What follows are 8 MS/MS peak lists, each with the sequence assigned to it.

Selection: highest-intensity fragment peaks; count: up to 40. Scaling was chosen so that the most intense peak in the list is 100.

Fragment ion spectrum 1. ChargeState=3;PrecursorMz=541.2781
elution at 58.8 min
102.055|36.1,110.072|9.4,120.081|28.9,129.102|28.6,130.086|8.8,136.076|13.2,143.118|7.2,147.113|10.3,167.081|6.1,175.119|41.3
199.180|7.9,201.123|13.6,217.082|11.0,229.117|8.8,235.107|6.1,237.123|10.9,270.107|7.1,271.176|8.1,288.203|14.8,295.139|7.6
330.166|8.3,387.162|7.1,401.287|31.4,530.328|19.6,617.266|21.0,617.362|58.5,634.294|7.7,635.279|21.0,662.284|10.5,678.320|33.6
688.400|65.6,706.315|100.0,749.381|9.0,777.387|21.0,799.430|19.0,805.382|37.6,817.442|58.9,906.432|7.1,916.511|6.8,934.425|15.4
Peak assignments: 175.119 -> y1 +R, 288.203 -> y2 +I, 401.287 -> y3 +L, 530.328 -> y4 +E, 617.362 -> y5 +S, 688.400 -> y6 +A, 817.442 -> y7 +E, 916.511 -> y8 +V, 387.162 -> b3 +DRD, 635.279 -> b5 +FT, 706.315 -> b6 +A, 805.382 -> b7 +V, 934.425 -> b8 +E, 271.176 -> y2-NH3, 799.430 -> y7-H2O, 617.266 -> b5-H2O, 678.320 -> a6, 777.387 -> a7, 906.432 -> a8, 201.123 -> int(VE-CO), 217.082 -> int(SE), 229.117 -> int(VE), 330.166 -> int(SEL), 102.055 -> immonium E, 120.081 -> immonium F
Putative peptide: DRDFTAVEASELIR
Certainty: 0.99
Could also be: -

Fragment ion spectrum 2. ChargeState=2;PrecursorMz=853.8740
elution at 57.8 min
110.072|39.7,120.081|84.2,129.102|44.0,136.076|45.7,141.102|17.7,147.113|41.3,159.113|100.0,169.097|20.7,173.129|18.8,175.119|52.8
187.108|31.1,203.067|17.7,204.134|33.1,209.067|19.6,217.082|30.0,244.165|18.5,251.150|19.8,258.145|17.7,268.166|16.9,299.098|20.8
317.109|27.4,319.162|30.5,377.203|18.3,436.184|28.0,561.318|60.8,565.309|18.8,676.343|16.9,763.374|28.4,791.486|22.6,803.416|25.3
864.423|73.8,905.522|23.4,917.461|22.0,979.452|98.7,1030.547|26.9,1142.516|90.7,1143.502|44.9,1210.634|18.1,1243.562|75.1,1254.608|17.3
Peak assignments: 175.119 -> y1 +R, 561.318 -> y5, 676.343 -> y6 +D, 763.374 -> y7 +S, 864.423 -> y8 +T, 979.452 -> y9 +D, 1142.516 -> y10 +Y, 1243.562 -> y11 +T, 203.067 -> b2 +SD, 317.109 -> b4 +GG, 299.098 -> b4-H2O, 217.082 -> int(DT), 120.081 -> immonium F, 136.076 -> immonium Y
Putative peptide: SDGGFTYDTSDMAAIR
Certainty: 0.99
Could also be: -

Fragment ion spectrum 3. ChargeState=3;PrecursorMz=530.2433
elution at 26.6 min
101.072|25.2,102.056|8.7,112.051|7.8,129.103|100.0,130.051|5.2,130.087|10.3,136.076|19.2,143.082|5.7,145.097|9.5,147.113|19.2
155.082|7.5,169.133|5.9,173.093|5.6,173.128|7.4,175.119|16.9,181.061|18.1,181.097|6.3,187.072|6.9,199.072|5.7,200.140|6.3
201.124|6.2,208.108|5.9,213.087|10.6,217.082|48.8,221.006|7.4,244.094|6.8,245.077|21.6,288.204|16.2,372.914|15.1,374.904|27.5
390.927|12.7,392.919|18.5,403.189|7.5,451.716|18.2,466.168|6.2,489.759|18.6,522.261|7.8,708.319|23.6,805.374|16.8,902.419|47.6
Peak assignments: 147.113 -> y1 +K, 708.319 -> y6, 805.374 -> y7 +P, 403.189 -> y7^2, 902.419 -> y8 +P, 451.716 -> y8^2, 245.077 -> b2 +DE, 129.103 -> y1-H2O, 130.087 -> y1-NH3, 217.082 -> a2, 101.072 -> immonium Q, 102.056 -> immonium E, 136.076 -> immonium Y
Putative peptide: DEQDAKPPPDAYDK
Certainty: 0.90
Could also be: -

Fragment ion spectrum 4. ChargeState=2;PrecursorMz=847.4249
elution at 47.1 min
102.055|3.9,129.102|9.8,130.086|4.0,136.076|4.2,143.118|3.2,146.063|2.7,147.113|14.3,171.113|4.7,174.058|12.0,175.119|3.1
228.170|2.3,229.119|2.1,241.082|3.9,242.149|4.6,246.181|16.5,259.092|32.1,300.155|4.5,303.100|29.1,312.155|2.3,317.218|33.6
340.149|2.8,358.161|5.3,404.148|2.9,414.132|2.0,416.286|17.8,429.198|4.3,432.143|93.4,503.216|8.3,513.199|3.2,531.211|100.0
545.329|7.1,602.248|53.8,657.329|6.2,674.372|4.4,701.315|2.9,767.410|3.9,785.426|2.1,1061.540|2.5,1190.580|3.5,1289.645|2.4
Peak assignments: 175.119 -> y1 +R, 657.329 -> y6, 785.426 -> y7 +K, 1061.540 -> y9 +FE, 1190.580 -> y10 +E, 1289.645 -> y11 +V, 171.113 -> b2 +GI, 242.149 -> b3 +A, 767.410 -> y7-H2O, 143.118 -> a2, 102.055 -> immonium E, 136.076 -> immonium Y
Putative peptide: GIAYVEFEKPGEAQR
Certainty: 0.90
Could also be: -

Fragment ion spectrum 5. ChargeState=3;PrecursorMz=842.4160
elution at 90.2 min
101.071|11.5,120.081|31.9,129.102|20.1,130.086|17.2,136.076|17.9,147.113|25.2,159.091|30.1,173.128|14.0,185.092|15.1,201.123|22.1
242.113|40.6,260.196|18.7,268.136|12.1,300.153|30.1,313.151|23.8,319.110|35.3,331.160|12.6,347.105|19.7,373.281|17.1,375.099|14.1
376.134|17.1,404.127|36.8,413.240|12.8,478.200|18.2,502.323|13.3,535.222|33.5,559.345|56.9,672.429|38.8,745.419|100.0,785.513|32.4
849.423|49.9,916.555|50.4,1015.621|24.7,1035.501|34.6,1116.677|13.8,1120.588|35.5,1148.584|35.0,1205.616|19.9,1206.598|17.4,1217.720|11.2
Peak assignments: 147.113 -> y1 +K, 260.196 -> y2 +L, 373.281 -> y3 +L, 502.323 -> y4 +E, 559.345 -> y5 +G, 672.429 -> y6 +I, 785.513 -> y7 +L, 916.555 -> y8 +M, 1015.621 -> y9 +V, 1116.677 -> y10 +T, 1217.720 -> y11 +T, 331.160 -> b4, 129.102 -> y1-H2O, 130.086 -> y1-NH3, 242.113 -> b3-H2O, 313.151 -> b4-H2O, 300.153 -> int(IGE), 413.240 -> int(LIGE), 101.071 -> immonium Q
Putative peptide: ASTAQDDSTGDGTTTTVMLIGELLK
Certainty: 0.99
Could also be: -

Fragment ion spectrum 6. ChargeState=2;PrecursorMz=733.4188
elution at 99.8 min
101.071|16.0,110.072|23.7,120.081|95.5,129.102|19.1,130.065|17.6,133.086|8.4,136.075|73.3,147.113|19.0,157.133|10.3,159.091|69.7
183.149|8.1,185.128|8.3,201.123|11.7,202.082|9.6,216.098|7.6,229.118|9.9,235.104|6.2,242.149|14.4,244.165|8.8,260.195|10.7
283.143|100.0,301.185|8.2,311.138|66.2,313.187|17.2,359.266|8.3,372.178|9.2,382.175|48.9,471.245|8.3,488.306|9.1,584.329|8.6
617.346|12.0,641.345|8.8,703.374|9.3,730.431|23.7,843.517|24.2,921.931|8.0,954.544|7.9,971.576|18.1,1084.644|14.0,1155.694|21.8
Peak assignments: 147.113 -> y1 +K, 260.195 -> y2 +I, 359.266 -> y3 +V, 488.306 -> y4 +E, 617.346 -> y5 +E, 730.431 -> y6 +L, 843.517 -> y7 +I, 971.576 -> y8 +Q, 1155.694 -> y10 +AL, 311.138 -> b2 +FY, 382.175 -> b3 +A, 129.102 -> y1-H2O, 954.544 -> y8-NH3, 283.143 -> a2, 157.133 -> int(AL-CO), 185.128 -> int(AL), 201.123 -> int(EV-CO), 229.118 -> int(EV), 242.149 -> int(LQ), 313.187 -> int(ALQ), 372.178 -> int(LEE), 471.245 -> int(LEEV), 101.071 -> immonium Q, 120.081 -> immonium F, 136.075 -> immonium Y
Putative peptide: FYALQILEEVIK
Certainty: 0.99
Could also be: -

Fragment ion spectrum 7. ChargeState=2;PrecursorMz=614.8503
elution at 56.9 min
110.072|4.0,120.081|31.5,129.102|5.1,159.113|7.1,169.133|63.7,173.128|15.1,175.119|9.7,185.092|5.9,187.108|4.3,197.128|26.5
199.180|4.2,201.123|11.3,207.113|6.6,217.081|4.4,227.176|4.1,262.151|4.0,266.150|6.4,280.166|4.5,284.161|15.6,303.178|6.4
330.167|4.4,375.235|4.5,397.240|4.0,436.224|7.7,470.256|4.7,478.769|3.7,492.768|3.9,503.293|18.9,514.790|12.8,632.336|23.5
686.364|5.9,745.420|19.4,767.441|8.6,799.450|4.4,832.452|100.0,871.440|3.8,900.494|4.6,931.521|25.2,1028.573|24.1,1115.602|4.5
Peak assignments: 175.119 -> y1 +R, 303.178 -> y3 +GA, 503.293 -> y5 +SL, 632.336 -> y6 +E, 745.420 -> y7 +L, 832.452 -> y8 +S, 931.521 -> y9 +V, 1028.573 -> y10 +P, 514.790 -> y10^2, 1115.602 -> y11 +S, 201.123 -> b2 +IS, 397.240 -> b4 +PV, 280.166 -> b3-H2O, 173.128 -> a2, 159.113 -> int(VS-CO), 169.133 -> int(PV-CO), 185.092 -> int(SP), 187.108 -> int(VS), 197.128 -> int(PV), 217.081 -> int(ES), 266.150 -> int(SPV-H2O), 284.161 -> int(SPV), 330.167 -> int(SLE)
Putative peptide: ISPVSLESLGAR
Certainty: 0.99
Could also be: -

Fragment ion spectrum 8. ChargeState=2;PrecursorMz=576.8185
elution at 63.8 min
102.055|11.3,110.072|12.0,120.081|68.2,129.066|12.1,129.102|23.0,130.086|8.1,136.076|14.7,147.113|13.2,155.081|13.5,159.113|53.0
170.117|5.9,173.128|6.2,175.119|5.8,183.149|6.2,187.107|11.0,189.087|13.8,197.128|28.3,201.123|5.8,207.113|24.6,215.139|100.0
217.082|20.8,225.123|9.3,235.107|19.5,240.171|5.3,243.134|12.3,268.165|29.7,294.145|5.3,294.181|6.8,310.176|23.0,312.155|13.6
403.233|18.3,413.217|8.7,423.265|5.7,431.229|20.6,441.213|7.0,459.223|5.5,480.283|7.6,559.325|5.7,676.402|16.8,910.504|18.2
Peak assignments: 147.113 -> y1 +K, 310.176 -> y2 +Y, 423.265 -> y3 +L, 480.283 -> y4 +G, 676.402 -> y6 +VP, 910.504 -> y8 +SF, 243.134 -> b2 +EI, 129.102 -> y1-H2O, 130.086 -> y1-NH3, 225.123 -> b2-H2O, 312.155 -> b3-H2O, 459.223 -> b4-H2O, 102.055 -> a1, 215.139 -> a2, 155.081 -> int(PG), 173.128 -> int(IS-CO), 197.128 -> int(VP), 201.123 -> int(IS), 207.113 -> int(SF-CO), 235.107 -> int(SF), 268.165 -> int(PGL), 431.229 -> int(SFVP), 120.081 -> immonium F, 136.076 -> immonium Y
Putative peptide: EISFVPGLYK
Certainty: 0.99
Could also be: -

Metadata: This one is from Drosophila melanogaster. The sample was digested using trypsin. These are HCD spectra acquired on Q Exactive.